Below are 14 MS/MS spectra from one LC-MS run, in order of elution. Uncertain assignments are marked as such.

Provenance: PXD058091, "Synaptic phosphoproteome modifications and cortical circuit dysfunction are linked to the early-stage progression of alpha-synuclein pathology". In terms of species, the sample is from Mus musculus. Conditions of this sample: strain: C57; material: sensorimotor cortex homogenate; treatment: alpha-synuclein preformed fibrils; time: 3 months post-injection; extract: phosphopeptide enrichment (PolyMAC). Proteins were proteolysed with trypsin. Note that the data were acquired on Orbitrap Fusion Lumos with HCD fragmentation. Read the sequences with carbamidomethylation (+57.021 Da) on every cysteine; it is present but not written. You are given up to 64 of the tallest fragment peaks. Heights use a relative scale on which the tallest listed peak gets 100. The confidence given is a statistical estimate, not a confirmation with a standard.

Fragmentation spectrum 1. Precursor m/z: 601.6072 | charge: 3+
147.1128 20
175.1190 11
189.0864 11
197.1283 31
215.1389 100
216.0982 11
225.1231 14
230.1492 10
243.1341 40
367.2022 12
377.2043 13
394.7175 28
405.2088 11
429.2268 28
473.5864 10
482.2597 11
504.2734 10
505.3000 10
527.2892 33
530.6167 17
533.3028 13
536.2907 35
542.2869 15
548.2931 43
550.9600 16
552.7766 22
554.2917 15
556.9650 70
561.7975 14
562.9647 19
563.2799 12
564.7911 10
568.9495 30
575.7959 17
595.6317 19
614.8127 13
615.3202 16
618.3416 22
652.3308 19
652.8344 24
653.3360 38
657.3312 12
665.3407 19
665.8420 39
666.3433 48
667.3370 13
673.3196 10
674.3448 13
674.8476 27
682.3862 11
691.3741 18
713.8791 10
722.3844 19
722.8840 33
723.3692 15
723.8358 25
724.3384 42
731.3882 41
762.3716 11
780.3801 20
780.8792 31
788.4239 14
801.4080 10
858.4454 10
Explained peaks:
175.1190  y1
405.2088  y3
533.3028  y4
691.3741  y6
788.4239  y7
394.7175  y7++
674.3448  y6-NH3
429.2268  y8-H3PO4++
527.2892  y10-H3PO4++
667.3370  y12-H3PO4++
554.2917  b5-H3PO4
216.0982  a2
568.9495  p-H3PO4+++
Sequence: NEKLS[Phospho]PVS[Phospho]PSAKTER
Confidence in the match: 0.99
Order not fixed by the main ion series: N1-S8, S10-A11, T13-E14

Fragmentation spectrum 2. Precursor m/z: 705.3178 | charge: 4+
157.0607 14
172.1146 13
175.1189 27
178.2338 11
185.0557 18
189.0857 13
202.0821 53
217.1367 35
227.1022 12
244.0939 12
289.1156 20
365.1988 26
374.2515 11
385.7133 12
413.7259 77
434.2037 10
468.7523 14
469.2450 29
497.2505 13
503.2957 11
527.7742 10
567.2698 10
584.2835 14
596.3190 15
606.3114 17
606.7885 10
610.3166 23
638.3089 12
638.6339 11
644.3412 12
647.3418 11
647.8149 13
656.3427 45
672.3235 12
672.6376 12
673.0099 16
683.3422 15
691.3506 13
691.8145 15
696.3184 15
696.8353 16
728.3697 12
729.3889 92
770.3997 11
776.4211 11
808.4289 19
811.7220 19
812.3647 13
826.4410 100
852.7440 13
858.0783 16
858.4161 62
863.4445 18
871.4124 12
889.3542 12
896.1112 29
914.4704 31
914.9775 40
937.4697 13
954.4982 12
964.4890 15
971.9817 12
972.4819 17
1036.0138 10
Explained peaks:
175.1189  y1
374.2515  y3
503.2957  y4
729.3889  y6
365.1988  y6++
826.4410  y7
413.7259  y7++
954.4982  y8
202.0821  b2
289.1156  b3
808.4289  y7-H2O
937.4697  y8-NH3
468.7523  y8-H2O++
469.2450  y8-NH3++
691.8145  y12-H3PO4++
185.0557  b2-NH3
434.2037  b8-NH3++
227.1022  PE internal
244.0939  EN internal
497.2505  PENR internal
596.3190  PENRV internal
Sequence: SNSPENRVPTQQS[Phospho]EDDQPPEEAKR
Confidence in the match: 0.85
Order not fixed by the main ion series: S1-N2, P4-D16, P19-E20, A22-K23

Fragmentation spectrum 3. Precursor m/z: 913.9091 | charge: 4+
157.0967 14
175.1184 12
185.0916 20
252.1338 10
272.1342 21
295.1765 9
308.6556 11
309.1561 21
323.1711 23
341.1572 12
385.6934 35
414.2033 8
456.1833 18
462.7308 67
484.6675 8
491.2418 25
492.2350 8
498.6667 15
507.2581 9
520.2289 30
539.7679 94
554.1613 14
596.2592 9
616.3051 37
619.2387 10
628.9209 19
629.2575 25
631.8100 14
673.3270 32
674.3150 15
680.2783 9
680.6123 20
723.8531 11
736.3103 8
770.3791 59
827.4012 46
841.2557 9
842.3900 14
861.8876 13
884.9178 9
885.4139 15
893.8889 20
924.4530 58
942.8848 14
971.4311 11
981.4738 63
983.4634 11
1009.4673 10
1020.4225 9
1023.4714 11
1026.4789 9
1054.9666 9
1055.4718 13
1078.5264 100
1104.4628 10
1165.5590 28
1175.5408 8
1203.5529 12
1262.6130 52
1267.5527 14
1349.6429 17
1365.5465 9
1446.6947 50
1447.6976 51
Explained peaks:
175.1184  y1
616.3051  y6
308.6556  y6++
673.3270  y7
770.3791  y8
385.6934  y8++
827.4012  y9
414.2033  y9++
924.4530  y10
462.7308  y10++
981.4738  y11
491.2418  y11++
1078.5264  y12
539.7679  y12++
1165.5590  y13
1262.6130  y14
631.8100  y14++
1349.6429  y15
1446.6947  y16
723.8531  y16++
272.1342  b2
554.1613  b4
498.6667  b8++
619.2387  b10++
942.8848  b17++
628.9209  b17+++
680.2783  b19+++
736.3103  b21+++
341.1572  b3-H3PO4
456.1833  b4-H3PO4
841.2557  b7-H2O
1267.5527  b11-H3PO4
893.8889  b17-H3PO4++
1054.9666  b21-H3PO4++
157.0967  PS-CO internal
185.0916  PS internal
252.1338  PGP internal
309.1561  PGPG internal
323.1711  PGPA internal
507.2581  PGPAPS internal
520.2289  PGGHGN internal
629.2575  b17+++ iso1
680.6123  b19+++ iso1
1055.4718  b21-H3PO4++ iso1
1447.6976  y16 iso1
Sequence: RDS[Phospho]DM[Oxidation]ASHIQQPGGHGNPGPAPSPSPGPGPGPGASER
Confidence in the match: 0.98
Order not fixed by the main ion series: R1-D2, S3-D4, M5-H8, I9-Q10, Q11-N17, P18-G19, P20-A21, P32-E36

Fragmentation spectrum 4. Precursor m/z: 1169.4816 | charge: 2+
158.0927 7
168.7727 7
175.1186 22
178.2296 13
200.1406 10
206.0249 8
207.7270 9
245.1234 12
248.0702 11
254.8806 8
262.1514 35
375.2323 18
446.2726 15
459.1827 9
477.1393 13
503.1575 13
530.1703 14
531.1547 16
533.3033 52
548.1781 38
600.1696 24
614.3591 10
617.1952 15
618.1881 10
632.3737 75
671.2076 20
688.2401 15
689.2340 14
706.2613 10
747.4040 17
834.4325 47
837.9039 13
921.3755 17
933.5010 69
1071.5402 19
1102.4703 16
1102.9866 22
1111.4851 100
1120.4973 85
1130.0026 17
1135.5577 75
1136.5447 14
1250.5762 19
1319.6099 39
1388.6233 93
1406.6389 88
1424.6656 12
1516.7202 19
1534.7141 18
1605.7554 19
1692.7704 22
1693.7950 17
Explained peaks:
175.1186  y1
262.1514  y2
375.2323  y3
446.2726  y4
533.3033  y5
632.3737  y6
747.4040  y7
834.4325  y8
933.5010  y9
1135.5577  y11
1250.5762  y12
248.0702  b2
477.1393  b4
548.1781  b5
921.3755  b9
158.0927  y1-NH3
245.1234  y2-NH3
614.3591  y6-H2O
1319.6099  y13-H3PO4
1406.6389  y14-H3PO4
530.1703  b5-H2O
531.1547  b5-NH3
617.1952  b6-H2O
618.1881  b6-NH3
688.2401  b7-H2O
1120.4973  p-H3PO4++
200.1406  AK internal
Sequence: SCDNASAKSS[Phospho]DSDVSDVSAISR
Confidence in the match: 0.98
Order not fixed by the main ion series: S1-C2, D3-N4, S6-S9, S12-D13

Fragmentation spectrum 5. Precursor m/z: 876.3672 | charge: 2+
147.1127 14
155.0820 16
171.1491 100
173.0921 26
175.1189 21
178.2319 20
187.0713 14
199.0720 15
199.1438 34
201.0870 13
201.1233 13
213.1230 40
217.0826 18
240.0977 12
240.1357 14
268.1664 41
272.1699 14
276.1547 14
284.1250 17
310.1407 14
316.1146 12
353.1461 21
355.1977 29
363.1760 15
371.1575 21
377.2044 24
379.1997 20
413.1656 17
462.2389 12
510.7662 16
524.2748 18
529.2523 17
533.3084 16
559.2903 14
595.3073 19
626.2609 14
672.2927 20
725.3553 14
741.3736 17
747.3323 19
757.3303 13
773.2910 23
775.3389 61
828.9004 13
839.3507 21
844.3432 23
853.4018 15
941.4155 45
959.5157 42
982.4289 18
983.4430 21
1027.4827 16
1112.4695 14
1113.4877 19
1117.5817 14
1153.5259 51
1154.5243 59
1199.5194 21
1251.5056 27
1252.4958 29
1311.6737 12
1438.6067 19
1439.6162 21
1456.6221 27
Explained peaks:
147.1127  y1
276.1547  y2
377.2044  y3
524.2748  y4
595.3073  y5
853.4018  y7
982.4289  y8
199.1438  b2
268.1664  b3-H2O
355.1977  b4-H2O
171.1491  a2
Sequence: VVSSTS[Phospho]EEEEAFTEK
Confidence in the match: 0.35
Not ruled out: VVS[Phospho]STSEEEEAFTEK (confidence 0.30); VVSST[Phospho]SEEEEAFTEK (confidence 0.20); VVSS[Phospho]TSEEEEAFTEK (confidence 0.10)
Positional isomers that this scan does not fully resolve.

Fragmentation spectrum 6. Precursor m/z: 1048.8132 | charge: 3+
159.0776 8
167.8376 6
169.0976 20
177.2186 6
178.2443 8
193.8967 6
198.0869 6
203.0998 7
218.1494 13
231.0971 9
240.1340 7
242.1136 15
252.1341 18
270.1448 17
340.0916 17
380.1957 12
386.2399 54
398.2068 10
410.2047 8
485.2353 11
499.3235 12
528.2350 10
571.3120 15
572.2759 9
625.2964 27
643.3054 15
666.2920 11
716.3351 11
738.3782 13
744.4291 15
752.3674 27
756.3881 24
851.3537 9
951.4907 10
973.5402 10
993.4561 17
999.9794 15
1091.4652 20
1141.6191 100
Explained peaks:
218.1494  y2
386.2399  y4
499.3235  y5
744.4291  y8
973.5402  y10
1141.6191  y12
571.3120  y12++
159.0776  b2
340.0916  b3
242.1136  b3-H3PO4
410.2047  b5-H3PO4
1091.4652  b11-H3PO4
169.0976  PA internal
231.0971  TE internal
240.1340  PAA internal
252.1341  PAT-H2O internal
270.1448  PAT internal
398.2068  PATQ internal
485.2353  PATQS internal
Sequence: SAT[Phospho]PATDGRAT[Phospho]PATEESTVPATQSSALPAAK
Confidence in the match: 0.50
Not ruled out: SAT[Phospho]PAT[Phospho]DGRATPATEESTVPATQSSALPAAK (confidence 0.10); SAT[Phospho]PATDGRATPATEES[Phospho]TVPATQSSALPAAK (confidence 0.10); S[Phospho]ATPATDGRAT[Phospho]PATEESTVPATQSSALPAAK (confidence 0.05)
Positional isomers that this scan does not fully resolve.

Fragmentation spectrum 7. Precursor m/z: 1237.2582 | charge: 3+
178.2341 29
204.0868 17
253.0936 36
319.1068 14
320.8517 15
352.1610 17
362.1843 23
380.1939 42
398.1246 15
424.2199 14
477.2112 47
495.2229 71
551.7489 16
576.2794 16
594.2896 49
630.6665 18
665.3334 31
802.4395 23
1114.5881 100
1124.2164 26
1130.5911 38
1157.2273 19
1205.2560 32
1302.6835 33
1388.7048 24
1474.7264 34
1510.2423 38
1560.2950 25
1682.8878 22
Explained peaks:
802.4395  y8
1114.5881  y11
380.1939  b3
495.2229  b4
594.2896  b5
665.3334  b6
362.1843  b3-H2O
477.2112  b4-H2O
576.2794  b5-H2O
253.0936  HD internal
352.1610  HDV internal
Sequence: EIHDVAGDGDSLGSPGPTRS[Phospho]PSLGNVPNTPASTISAR
Confidence in the match: 0.25
Not ruled out: EIHDVAGDGDSLGS[Phospho]PGPTRSPSLGNVPNTPASTISAR (confidence 0.10); EIHDVAGDGDSLGSPGPTRSPS[Phospho]LGNVPNTPASTISAR (confidence 0.10); EIHDVAGDGDS[Phospho]LGSPGPTRSPSLGNVPNTPASTISAR (confidence 0.05)
Positional isomers that this scan does not fully resolve.

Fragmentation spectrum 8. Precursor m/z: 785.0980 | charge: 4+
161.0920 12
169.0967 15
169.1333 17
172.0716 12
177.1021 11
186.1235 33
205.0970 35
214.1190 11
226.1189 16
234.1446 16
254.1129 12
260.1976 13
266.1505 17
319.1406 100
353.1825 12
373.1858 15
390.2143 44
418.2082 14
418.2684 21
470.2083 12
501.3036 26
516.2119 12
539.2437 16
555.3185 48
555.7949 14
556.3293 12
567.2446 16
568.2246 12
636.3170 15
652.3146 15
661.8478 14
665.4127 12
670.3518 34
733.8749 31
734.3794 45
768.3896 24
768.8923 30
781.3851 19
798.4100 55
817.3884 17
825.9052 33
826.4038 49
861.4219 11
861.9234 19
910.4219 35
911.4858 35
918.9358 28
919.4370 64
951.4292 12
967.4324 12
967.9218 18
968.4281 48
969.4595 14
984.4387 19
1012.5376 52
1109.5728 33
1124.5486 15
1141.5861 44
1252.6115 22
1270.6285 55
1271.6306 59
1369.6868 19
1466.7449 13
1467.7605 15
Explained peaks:
234.1446  y2
501.3036  y5
911.4858  y8
1012.5376  y9
1109.5728  y10
1369.6868  y12
Sequence: ST[Phospho]PSWQRSEDSLADQMEPTCHLPAVSK
Confidence in the match: 0.25
Not ruled out: S[Phospho]TPSWQRSEDSLADQMEPTCHLPAVSK (confidence 0.15); STPSWQRSEDS[Phospho]LADQMEPTCHLPAVSK (confidence 0.05); STPS[Phospho]WQRSEDSLADQMEPTCHLPAVSK (confidence 0.05)
Positional isomers that this scan does not fully resolve.

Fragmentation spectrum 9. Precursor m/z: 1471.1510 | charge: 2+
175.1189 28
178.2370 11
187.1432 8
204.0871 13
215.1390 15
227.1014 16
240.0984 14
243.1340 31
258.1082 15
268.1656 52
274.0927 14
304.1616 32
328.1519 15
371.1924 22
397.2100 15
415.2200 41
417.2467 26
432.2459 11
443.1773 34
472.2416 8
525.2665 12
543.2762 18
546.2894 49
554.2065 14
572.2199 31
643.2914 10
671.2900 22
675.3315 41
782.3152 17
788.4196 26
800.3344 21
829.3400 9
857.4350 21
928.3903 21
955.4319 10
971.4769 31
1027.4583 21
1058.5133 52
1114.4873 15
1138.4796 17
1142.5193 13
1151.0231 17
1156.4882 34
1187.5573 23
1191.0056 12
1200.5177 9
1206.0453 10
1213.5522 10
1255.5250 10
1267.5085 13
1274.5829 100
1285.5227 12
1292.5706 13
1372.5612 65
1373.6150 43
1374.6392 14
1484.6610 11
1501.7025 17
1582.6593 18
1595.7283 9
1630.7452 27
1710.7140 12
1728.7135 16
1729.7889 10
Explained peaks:
175.1189  y1
304.1616  y2
417.2467  y3
546.2894  y4
675.3315  y5
788.4196  y6
1156.4882  y9
1285.5227  y10
1372.5612  y11
800.3344  y13++
1728.7135  y14
415.2200  b4
543.2762  b5
1114.4873  b10
1213.5522  b11
857.4350  y7-H3PO4
971.4769  y8-H3PO4
1058.5133  y9-H3PO4
1138.4796  y9-H2O
1187.5573  y10-H3PO4
1267.5085  y10-H2O
1274.5829  y11-H3PO4
1501.7025  y13-H3PO4
1582.6593  y13-NH3
1630.7452  y14-H3PO4
1710.7140  y14-H2O
1151.0231  y20-H3PO4++
1191.0056  y20-H2O++
1255.5250  y21-NH3++
268.1656  b3-H2O
397.2100  b4-H2O
525.2665  b5-H2O
187.1432  TL-CO internal
215.1390  TL internal
227.1014  PE internal
240.0984  EQ-H2O internal
243.1340  LE internal
258.1082  EQ internal
328.1519  PET internal
371.1924  LEQ internal
443.1773  PETD internal
472.2416  TLEQ internal
572.2199  PETDE internal
671.2900  PETDEV internal
Sequence: ATLEQPETDEVEQVSESNS[Phospho]IEELER
Confidence in the match: 0.99
Order not fixed by the main ion series: A1-E4, P6-E10, Q13-V14, S17-S19

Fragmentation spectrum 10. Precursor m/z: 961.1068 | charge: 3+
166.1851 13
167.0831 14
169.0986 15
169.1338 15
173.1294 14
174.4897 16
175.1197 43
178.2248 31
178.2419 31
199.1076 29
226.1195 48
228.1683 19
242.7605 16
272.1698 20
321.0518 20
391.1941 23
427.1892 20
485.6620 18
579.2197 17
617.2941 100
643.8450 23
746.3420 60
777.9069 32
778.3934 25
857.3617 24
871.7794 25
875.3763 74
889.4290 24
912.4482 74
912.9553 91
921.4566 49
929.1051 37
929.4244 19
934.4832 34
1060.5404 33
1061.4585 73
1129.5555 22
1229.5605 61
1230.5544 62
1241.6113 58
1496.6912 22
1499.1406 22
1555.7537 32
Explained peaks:
175.1197  y1
391.1941  y3
617.2941  y5
746.3420  y6
875.3763  y7
1061.4585  y8
1229.5605  y10
1241.6113  y21++
643.8450  b11++
857.3617  y7-H2O
777.9069  b14-H3PO4++
1230.5544  y10 iso1
Sequence: [Acetyl]-MEPQHVRPVLGAQS[Phospho]PAWEEPESER
Confidence in the match: 0.90
Order not fixed by the main ion series: M1-P3, Q4-G11, A12-S14, P15-A16, P20-E21, S22-E23

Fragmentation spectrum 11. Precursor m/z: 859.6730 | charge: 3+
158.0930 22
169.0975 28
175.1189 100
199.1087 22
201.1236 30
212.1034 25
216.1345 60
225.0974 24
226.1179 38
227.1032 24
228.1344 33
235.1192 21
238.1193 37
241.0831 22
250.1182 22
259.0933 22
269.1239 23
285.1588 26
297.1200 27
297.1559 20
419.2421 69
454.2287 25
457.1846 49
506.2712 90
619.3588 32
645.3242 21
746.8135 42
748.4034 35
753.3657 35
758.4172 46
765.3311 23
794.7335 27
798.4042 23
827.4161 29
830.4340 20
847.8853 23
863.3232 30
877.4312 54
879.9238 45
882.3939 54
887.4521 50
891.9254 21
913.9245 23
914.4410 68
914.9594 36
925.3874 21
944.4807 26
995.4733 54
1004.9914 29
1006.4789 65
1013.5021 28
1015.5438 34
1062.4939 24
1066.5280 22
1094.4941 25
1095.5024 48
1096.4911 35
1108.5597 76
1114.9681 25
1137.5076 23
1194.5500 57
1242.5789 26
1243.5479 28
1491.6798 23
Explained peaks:
175.1189  y1
419.2421  y3
506.2712  y4
619.3588  y5
748.4034  y6
877.4312  y7
1006.4789  y8
1137.5076  y9
1194.5500  y10
225.0974  b2
158.0930  y1-NH3
457.1846  b4-H3PO4
863.3232  b8-H2O
226.1179  PAG internal
Sequence: HSS[Phospho]YPAGTEEDEGMEEELSPFR
Confidence in the match: 0.75
Not ruled out: HS[Phospho]SYPAGTEEDEGMEEELSPFR (confidence 0.05); HSSYPAGT[Phospho]EEDEGMEEELSPFR (confidence 0.05)
Positional isomers that this scan does not fully resolve.

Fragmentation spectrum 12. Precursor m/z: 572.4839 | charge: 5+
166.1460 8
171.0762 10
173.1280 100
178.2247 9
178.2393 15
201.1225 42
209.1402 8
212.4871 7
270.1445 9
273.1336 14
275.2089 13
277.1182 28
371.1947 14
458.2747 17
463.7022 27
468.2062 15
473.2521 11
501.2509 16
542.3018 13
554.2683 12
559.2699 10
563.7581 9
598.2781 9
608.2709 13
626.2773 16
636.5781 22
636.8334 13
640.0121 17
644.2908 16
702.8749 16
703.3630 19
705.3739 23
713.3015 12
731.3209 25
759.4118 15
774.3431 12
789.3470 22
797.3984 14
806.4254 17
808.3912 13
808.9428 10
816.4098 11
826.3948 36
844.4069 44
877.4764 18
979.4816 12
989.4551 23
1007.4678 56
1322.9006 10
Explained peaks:
275.2089  y2
705.3739  y6
806.4254  y7
877.4764  y8
702.8749  y13++
759.4118  y14++
808.9428  y15++
797.3984  y22+++
201.1225  b2
270.1445  b3-H3PO4
371.1947  b4-H3PO4
644.2908  b7-H3PO4
731.3209  b8-H3PO4
844.4069  b9-H3PO4
1007.4678  b10-H3PO4
173.1280  a2
Sequence: SLS[Phospho]TSGESLYHVLGLDKNATSDDIKK
Confidence in the match: 0.40
Not ruled out: SLSTSGES[Phospho]LYHVLGLDKNATSDDIKK (confidence 0.25); SLSTS[Phospho]GESLYHVLGLDKNATSDDIKK (confidence 0.15); SLST[Phospho]SGESLYHVLGLDKNATSDDIKK (confidence 0.10)
Positional isomers that this scan does not fully resolve.

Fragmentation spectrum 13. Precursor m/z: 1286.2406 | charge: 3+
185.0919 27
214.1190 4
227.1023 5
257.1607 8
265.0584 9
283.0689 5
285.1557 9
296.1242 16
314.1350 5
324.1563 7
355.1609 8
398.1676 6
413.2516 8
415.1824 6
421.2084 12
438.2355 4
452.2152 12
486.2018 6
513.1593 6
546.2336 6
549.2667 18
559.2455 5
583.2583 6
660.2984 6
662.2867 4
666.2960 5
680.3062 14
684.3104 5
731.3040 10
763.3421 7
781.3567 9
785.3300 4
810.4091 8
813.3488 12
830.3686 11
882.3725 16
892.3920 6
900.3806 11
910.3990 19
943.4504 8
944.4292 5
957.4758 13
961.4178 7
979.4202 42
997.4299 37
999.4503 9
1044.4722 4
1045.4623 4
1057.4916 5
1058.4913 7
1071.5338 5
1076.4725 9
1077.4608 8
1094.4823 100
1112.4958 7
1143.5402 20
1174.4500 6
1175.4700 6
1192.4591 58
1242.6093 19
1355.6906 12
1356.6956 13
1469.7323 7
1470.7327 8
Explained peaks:
283.0689  y2
513.1593  y4
1192.4591  y10
214.1190  b3
285.1557  b4
413.2516  b5
810.4091  b10
957.4758  b11
1143.5402  b13
1242.6093  b14
1355.6906  b15
1469.7323  b16
185.0919  y2-H3PO4
265.0584  y2-H2O
314.1350  y3-H3PO4
415.1824  y4-H3PO4
900.3806  y8-H3PO4
997.4299  y9-H3PO4
1094.4823  y10-H3PO4
1174.4500  y10-H2O
257.1607  a4
227.1023  EP internal
324.1563  EPP internal
355.1609  PEQ internal
398.1676  PAGGD internal
421.2084  EPPP internal
452.2152  PPEQ internal
486.2018  PEQM internal
549.2667  PPPEQ internal
583.2583  PPEQM internal
680.3062  PPPEQM internal
1356.6956  b15 iso1
1470.7327  b16 iso1
Sequence: VGGAKPAGGDFGEVLNSTANATSTMTTEPPPEQMTES[Phospho]P
Confidence in the match: 0.90
Order not fixed by the main ion series: V1-G3, P6-D10, G12-E13, S17-E28, P29-M34, T35-E36, S37-P38

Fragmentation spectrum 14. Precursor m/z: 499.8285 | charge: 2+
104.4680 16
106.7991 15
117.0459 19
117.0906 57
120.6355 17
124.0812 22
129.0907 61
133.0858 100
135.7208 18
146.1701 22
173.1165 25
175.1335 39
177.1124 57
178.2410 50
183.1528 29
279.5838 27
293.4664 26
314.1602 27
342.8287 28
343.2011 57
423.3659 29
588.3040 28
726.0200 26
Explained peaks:
343.2011  b3
Sequence: TLQKRKPK
Confidence in the match: 0.60